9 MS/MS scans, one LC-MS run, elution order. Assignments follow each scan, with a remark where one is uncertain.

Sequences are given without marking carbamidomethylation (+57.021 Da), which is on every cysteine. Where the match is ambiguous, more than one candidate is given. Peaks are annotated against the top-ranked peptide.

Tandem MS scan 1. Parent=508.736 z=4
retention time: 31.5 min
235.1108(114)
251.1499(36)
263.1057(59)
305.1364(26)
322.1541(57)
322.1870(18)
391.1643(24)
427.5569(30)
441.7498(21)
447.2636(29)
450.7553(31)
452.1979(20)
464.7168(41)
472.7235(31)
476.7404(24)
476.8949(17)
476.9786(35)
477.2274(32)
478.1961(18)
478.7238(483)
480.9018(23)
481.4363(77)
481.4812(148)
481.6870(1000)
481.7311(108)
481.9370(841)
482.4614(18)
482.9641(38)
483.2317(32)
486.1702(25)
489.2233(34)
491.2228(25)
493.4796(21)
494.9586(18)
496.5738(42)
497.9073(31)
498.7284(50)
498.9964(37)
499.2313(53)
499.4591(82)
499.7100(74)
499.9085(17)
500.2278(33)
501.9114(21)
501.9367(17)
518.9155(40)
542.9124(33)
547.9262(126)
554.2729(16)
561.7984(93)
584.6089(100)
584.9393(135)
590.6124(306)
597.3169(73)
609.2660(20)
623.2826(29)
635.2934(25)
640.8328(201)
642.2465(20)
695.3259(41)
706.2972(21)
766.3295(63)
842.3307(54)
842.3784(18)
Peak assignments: 447.2636 (y(7)++), 561.7984 (y(9)++), 597.3169 (y(10)++), 640.8328 (y(11)++), 427.5569 (y(11)+++), 480.9018 (y(12)+++), 499.9085 (y(13)+++), 518.9155 (y(14)+++), 547.9262 (y(15)+++), 590.6124 (y(16)+++), 263.1057 (b(2)), 391.1643 (b(3)), 478.1961 (b(4)), 235.1108 (a(2))
Hits:
1. M(+31.99)VQSGGCSANDSREVFKK (90%)
Calculated mass: 2030.9150 Da
Source protein: Calcium-dependent secretion activator 1 (Cadps, Q80TJ1)
Position in protein: 194-211

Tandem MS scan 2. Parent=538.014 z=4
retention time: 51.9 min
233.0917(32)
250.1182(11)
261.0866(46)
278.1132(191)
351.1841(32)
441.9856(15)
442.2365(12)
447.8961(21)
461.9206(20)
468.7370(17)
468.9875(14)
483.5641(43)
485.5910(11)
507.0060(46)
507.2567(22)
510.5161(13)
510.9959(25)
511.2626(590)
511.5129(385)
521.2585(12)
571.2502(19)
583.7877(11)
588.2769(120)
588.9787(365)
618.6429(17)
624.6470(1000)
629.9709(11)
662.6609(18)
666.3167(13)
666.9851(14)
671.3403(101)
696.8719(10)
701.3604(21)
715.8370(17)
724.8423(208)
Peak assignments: 724.8423 (y(12)++), 483.5641 (y(12)+++), 521.2585 (y(13)+++), 624.6470 (y(16)+++), 468.7370 (y(16)++++), 662.6609 (y(17)+++), 278.1132 (b(2)), 588.2769 (b(5)), 701.3604 (b(6)), 629.9709 (b(16)+++), 715.8370 (y(12)-H2O++), 261.0866 (b(2)-NH3), 571.2502 (b(5)-NH3), 250.1182 (a(2)), 468.9875 (y(16)++++ M+1)
Hits:
1. YNPNVLP(+15.99)VQCTGKRDEDK (30%)
2. another sequence or form (70%)

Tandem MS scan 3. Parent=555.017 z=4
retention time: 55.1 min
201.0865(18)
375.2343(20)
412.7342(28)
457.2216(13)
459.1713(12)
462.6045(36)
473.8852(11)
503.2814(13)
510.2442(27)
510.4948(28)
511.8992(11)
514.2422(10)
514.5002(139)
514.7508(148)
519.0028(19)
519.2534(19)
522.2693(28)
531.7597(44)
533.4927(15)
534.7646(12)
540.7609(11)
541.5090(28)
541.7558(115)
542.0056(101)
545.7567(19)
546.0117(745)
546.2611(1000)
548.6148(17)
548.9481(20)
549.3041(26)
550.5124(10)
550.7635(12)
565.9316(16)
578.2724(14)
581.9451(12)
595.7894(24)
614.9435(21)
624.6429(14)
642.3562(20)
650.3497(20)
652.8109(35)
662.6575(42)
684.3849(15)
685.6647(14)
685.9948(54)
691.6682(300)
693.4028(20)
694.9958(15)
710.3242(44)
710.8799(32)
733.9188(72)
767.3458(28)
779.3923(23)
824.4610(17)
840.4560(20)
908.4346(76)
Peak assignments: 375.2343 (y(3)), 522.2693 (y(4)), 531.7597 (y(8)++), 595.7894 (y(9)++), 652.8109 (y(10)++), 710.3242 (y(11)++), 473.8852 (y(11)+++), 767.3458 (y(12)++), 511.8992 (y(12)+++), 581.9451 (y(14)+++), 624.6429 (y(15)+++), 662.6575 (y(16)+++), 691.6682 (y(17)+++), 519.0028 (y(17)++++), 540.7609 (y(18)++++), 457.2216 (b(9)++), 514.2422 (b(10)++), 578.2724 (b(11)++), 565.9316 (b(15)+++), 614.9435 (b(16)+++), 550.5124 (precursor-H2O++++), 550.7635 (precursor-NH3++++), 519.2534 (y(17)++++ M+1)
Hits:
1. GSSNKPLNDNQW(+3.99)HNVM(+15.99)ISR (85%)
2. another sequence or form (15%)
Calculated mass: 2216.0393 Da
Source protein: Neurexin-1 (Nrxn1, Q9CS84)
Position in protein: 984-1002

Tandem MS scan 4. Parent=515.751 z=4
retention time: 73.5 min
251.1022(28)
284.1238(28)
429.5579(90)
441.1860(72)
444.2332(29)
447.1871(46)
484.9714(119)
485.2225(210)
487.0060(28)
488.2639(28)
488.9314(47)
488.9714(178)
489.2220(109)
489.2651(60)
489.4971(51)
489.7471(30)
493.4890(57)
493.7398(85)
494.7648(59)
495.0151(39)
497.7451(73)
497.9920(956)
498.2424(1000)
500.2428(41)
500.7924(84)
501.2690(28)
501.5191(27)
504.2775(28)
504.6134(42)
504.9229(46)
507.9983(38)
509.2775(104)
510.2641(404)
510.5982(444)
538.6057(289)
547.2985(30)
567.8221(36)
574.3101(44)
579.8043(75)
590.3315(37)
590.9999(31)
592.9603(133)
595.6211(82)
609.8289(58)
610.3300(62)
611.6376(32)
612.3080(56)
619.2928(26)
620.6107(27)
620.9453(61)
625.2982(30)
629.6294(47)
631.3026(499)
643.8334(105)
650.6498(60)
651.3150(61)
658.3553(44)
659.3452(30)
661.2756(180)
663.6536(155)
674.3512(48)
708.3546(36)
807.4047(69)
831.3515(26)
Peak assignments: 579.8043 (y(9)++), 643.8334 (y(11)++), 429.5579 (y(11)+++), 708.3546 (y(12)++), 807.4047 (y(14)++), 538.6057 (y(14)+++), 592.9603 (y(15)+++), 631.3026 (y(16)+++), 663.6536 (y(17)+++), 497.9920 (y(17)++++), 284.1238 (b(3)), 447.1871 (b(4)), 831.3515 (b(8)), 498.2424 (y(17)++++ M+1)
Hits:
1. APDYPTEGAHRLEFSVN(+0.98)R (40%)
2. another sequence or form (60%)

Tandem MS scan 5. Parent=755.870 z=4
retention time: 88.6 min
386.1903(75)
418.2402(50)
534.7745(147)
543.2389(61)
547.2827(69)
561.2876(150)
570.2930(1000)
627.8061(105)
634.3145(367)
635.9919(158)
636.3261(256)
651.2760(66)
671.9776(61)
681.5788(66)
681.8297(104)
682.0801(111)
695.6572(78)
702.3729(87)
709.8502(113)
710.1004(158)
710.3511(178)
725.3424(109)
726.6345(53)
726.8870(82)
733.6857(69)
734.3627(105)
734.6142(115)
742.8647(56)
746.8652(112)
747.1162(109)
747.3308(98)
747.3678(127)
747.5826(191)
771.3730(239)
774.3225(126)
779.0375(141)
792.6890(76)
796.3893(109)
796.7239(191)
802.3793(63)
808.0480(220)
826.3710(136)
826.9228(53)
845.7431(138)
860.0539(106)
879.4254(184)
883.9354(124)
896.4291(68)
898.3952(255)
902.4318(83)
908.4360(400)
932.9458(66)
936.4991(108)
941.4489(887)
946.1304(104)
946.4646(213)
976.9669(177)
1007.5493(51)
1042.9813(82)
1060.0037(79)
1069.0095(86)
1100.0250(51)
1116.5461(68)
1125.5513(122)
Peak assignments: 418.2402 (y(4)), 547.2827 (y(5)), 634.3145 (y(6)), 771.3730 (y(7)), 386.1903 (y(7)++), 534.7745 (y(10)++), 570.2930 (y(11)++), 627.8061 (y(12)++), 671.9776 (y(20)+++), 1042.9813 (y(21)++), 695.6572 (y(21)+++), 779.0375 (y(23)+++), 808.0480 (y(24)+++), 845.7431 (y(25)+++), 879.4254 (y(26)+++), 908.4360 (y(27)+++), 681.5788 (y(27)++++), 946.1304 (y(28)+++), 709.8502 (y(28)++++), 1007.5493 (b(10)), 883.9354 (b(18)++), 941.4489 (b(19)++), 976.9669 (b(20)++), 1069.0095 (b(22)++), 1125.5513 (b(23)++), 796.3893 (b(24)+++), 561.2876 (y(11)-H2O++), 1060.0037 (b(22)-H2O++), 1116.5461 (b(23)-H2O++), 681.8297 (y(27)++++ M+1), 682.0801 (y(27)++++ M+2), 710.1004 (y(28)++++ M+1), 710.3511 (y(28)++++ M+2), 796.7239 (b(24)+++ M+1), 946.4646 (y(28)+++ M+1)
Hits:
1. SPISTLSHLAGSAGRTDDDAPSLHSETAAR (99%)
Calculated mass: 3019.4595 Da
Source protein: Metabotropic glutamate receptor 5 (Grm5, Q3UVX5)
Position in protein: 1016-1045

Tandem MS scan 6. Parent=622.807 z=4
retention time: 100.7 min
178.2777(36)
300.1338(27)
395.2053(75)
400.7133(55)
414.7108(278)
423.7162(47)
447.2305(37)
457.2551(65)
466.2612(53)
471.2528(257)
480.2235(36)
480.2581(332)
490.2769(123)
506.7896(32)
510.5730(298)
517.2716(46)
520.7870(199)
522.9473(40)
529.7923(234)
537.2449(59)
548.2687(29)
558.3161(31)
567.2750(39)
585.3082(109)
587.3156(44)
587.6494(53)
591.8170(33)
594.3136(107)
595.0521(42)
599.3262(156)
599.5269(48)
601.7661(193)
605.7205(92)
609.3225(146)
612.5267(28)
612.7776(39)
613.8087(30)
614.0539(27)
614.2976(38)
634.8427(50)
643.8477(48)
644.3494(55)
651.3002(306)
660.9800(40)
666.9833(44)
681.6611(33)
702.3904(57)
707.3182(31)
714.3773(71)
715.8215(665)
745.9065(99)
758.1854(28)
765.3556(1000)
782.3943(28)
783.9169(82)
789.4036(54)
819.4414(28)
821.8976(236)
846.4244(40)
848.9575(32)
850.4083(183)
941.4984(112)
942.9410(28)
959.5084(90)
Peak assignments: 480.2235 (y(8)++), 537.2449 (y(9)++), 601.7661 (y(10)++), 651.3002 (y(11)++), 715.8215 (y(12)++), 765.3556 (y(13)++), 510.5730 (y(13)+++), 821.8976 (y(14)++), 548.2687 (y(14)+++), 850.4083 (y(15)++), 567.2750 (y(15)+++), 666.9833 (y(17)+++), 490.2769 (b(4)), 789.4036 (b(6)), 395.2053 (b(6)++), 846.4244 (b(7)), 423.7162 (b(7)++), 959.5084 (b(8)), 480.2581 (b(8)++), 529.7923 (b(9)++), 594.3136 (b(10)++), 643.8477 (b(11)++), 660.9800 (b(17)+++), 942.9410 (y(16)-NH3++), 414.7108 (b(7)-H2O++), 941.4984 (b(8)-H2O), 471.2528 (b(8)-H2O++), 520.7870 (b(9)-H2O++), 585.3082 (b(10)-H2O++), 634.8427 (b(11)-H2O++), 300.1338 (internal-PW(+15.99)), 644.3494 (b(11)++ M+1)
Hits:
1. GRLYPW(+15.99)GIVEVENPGHCDFVK (55%)
2. GRLYP(+15.99)WGIVEVENPGHCDFVK (20%)
3. another sequence or form (25%)
The peaks do not settle the modification site.

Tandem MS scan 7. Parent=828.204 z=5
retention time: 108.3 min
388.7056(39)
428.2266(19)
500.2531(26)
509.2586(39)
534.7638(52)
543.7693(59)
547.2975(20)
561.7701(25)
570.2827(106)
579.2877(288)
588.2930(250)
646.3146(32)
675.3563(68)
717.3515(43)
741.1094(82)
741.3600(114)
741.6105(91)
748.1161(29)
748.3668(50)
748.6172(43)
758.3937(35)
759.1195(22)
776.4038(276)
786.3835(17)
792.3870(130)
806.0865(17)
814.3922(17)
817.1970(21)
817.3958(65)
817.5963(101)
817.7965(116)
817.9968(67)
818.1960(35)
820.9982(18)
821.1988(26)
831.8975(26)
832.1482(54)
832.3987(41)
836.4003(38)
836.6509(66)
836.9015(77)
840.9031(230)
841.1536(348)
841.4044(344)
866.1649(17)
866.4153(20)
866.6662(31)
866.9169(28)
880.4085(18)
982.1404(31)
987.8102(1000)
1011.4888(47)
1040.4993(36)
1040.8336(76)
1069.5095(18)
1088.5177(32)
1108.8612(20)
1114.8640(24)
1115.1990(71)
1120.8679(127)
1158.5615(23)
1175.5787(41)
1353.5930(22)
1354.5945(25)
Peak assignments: 646.3146 (y(5)), 717.3515 (y(6)), 987.8102 (y(26)+++), 1011.4888 (y(27)+++), 1040.4993 (y(28)+++), 1069.5095 (y(29)+++), 1088.5177 (y(30)+++), 1120.8679 (y(31)+++), 547.2975 (b(4)), 675.3563 (b(5)), 776.4038 (b(6)), 388.7056 (b(6)++), 509.2586 (b(9)++), 1175.5787 (b(11)), 588.2930 (b(11)++), 758.3937 (b(6)-H2O), 428.2266 (b(7)-H2O++), 500.2531 (b(9)-H2O++), 543.7693 (b(10)-H2O++), 1158.5615 (b(11)-NH3), 579.2877 (b(11)-H2O++), 1040.8336 (y(28)+++ M+1)
Hits:
1. RLNYQTPGSSAPSCPNISSM(+15.99)RDHPPIPITDLADNIER via the M+1 peak (55%)
2. RLNYQTPGSSAPSCPNISSMRDH(+15.99)PPIPITDLADNIER via the M+1 peak (5%)
3. RLNYQTPGSSAPSCPNISSMRDHPP(+15.99)IPITDLADNIER via the M+1 peak (5%)
4. RLNYQTPGSSAPSCPNISSMRDHPPIP(+15.99)ITDLADNIER via the M+1 peak (5%)
5. another sequence or form (30%)
The peaks do not settle the modification site.

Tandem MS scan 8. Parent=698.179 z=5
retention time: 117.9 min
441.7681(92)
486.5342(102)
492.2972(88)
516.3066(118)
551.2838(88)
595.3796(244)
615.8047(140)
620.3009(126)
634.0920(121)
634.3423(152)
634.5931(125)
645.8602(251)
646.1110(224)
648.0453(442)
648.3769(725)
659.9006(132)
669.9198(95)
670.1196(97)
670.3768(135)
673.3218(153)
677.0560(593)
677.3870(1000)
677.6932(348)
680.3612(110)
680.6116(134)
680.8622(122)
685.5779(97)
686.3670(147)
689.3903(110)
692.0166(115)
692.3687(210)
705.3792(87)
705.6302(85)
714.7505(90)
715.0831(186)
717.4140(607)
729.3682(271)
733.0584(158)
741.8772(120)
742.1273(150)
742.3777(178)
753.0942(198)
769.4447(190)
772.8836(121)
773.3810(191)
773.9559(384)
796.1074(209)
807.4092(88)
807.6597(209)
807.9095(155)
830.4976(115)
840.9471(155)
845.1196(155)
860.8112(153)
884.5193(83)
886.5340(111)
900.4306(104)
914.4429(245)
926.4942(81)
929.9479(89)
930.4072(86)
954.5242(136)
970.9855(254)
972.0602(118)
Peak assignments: 595.3796 (y(10)++), 659.9006 (y(11)++), 717.4140 (y(12)++), 773.9559 (y(13)++), 516.3066 (y(13)+++), 830.4976 (y(14)++), 972.0602 (y(17)++), 648.3769 (y(17)+++), 677.3870 (y(18)+++), 715.0831 (y(19)+++), 753.0942 (y(20)+++), 796.1074 (y(21)+++), 845.1196 (y(22)+++), 670.3768 (b(6)), 769.4447 (b(7)), 954.5242 (b(9)), 551.2838 (b(10)++), 615.8047 (b(11)++), 729.3682 (b(13)++), 772.8836 (b(14)++), 914.4429 (b(17)++), 970.9855 (b(18)++), 773.3810 (b(14)++ M+1)
Hits:
1. KIGELEVGQM(+15.99)ENISPGQ(+0.98)IIDEPIRPVNIPRK (75%)
2. KIGELEVGQM(+15.99)EN(+0.98)ISPGQIIDEPIRPVNIPRK (10%)
3. another sequence or form (15%)
The peaks do not settle the modification site.

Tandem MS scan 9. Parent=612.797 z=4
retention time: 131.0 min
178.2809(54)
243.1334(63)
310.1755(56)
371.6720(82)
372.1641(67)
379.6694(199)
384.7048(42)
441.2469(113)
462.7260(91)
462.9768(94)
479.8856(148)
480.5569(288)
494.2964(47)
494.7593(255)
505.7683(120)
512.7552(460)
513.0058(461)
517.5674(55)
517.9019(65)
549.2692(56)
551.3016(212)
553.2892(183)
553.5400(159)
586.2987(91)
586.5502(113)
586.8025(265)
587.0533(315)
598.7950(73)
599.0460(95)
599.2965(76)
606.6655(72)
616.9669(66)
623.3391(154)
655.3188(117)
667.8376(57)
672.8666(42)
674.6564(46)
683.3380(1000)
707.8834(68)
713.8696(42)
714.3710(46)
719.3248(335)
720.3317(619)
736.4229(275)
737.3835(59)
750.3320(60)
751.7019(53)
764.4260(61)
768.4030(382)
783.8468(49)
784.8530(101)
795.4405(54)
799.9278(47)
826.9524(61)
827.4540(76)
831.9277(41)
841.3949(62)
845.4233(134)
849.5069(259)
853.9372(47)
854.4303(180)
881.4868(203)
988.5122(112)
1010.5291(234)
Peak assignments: none
Hits: no reliable match

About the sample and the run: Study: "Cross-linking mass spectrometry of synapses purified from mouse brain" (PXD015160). The sample material stems from Mus musculus. Cross-linking mass spectrometry of mouse hippocampal synaptosomes cross-linked with DSSO to map synaptic protein complexes. Three biologically independent replicates were analysed, each fractionated by strong cation exchange. Recorded for this sample: material: hippocampal synaptosomes; treatment: DSSO cross-linking. Cleaved with trypsin. Mass spectrometer: LTQ Orbitrap. Fragmentation method: CID.